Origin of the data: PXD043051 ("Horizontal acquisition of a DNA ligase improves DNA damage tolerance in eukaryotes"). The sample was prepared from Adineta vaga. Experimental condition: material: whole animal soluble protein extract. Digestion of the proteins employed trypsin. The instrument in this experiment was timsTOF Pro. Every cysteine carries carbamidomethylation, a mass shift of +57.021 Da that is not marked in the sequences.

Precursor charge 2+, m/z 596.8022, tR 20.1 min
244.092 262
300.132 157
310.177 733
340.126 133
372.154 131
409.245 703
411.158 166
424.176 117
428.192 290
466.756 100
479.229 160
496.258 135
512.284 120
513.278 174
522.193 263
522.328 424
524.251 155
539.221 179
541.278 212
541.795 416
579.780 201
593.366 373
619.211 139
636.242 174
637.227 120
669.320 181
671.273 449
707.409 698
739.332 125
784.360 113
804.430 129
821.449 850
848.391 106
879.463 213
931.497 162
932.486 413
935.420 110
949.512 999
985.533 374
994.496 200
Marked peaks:
mz,ion
310.177,y2 +YK
409.245,y3 +V
522.328,y4 +I
593.366,y5 +A
707.409,y6 +N
821.449,y7 +N
949.512,y8 +Q
244.092,b2 +DQ
372.154,b3 +Q
671.273,b6 +NNA
784.360,b7 +I
804.430,y7-NH3
932.486,y8-NH3
300.132,int(NNA)
428.192,int(QNNA)
Best hit: DQQNNAIVYK, probability 99%
Chemical formula: C51H81N15O18
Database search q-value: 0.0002